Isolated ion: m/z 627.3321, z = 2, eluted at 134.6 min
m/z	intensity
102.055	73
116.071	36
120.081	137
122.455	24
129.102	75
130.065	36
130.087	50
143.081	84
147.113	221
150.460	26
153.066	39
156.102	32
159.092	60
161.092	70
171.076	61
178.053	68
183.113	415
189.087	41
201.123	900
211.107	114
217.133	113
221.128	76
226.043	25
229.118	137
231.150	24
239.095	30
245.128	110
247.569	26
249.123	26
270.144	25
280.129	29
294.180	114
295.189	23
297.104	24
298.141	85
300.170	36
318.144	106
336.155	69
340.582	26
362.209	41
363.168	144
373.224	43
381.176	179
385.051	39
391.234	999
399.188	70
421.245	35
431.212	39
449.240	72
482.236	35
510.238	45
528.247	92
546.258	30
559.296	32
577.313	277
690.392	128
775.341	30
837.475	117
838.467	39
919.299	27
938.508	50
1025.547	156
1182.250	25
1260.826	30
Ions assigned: 147.113 y1; 294.180 y2; 391.234 y3; 577.313 y4; 690.392 y5; 837.475 y6; 938.508 y7; 1025.547 y8; 229.118 b2; 129.102 y1-H2O; 130.087 y1-NH3; 373.224 y3-H2O; 211.107 b2-H2O; 298.141 b3-H2O; 399.188 b4-H2O; 546.258 b5-H2O; 102.055 a1; 201.123 a2; 161.092 int ST-CO; 171.076 int ST-H2O; 189.087 int ST; 217.133 int PF-CO; 221.128 int TF-CO; 245.128 int PF; 249.123 int TF; 300.170 int LW; 318.144 int STF-H2O; 336.155 int STF; 362.209 int TFL; 449.240 int STFL; 120.081 F immonium; 159.092 W immonium
Peptide candidates:
1. EVSTFLWPFK: almost certain, 99%
Mods: none
Chemical formula: C63H88N12O15
Monoisotopic mass: 1252.6492 Da
Precursor error: +0.3 ppm
Bonds covered: 8 of 9
From protein: 60S ribosomal protein L7 (CHLRE_12g537800v5, A0A2K3D598)
Residues: 194-203
Order taken from the database: E1-V2

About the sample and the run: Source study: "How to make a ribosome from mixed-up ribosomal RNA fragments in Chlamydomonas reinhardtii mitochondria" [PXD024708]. In terms of species, the sample is from Chlamydomonas reinhardtii. Methanol/ammonium acetate precipitation, DTT reduction, iodoacetamide alkylation, trypsin digestion; nanoLC (C18, 160 min gradient) on Q Exactive Plus, positive mode DDA, HCD top10. Protein cleavage by trypsin.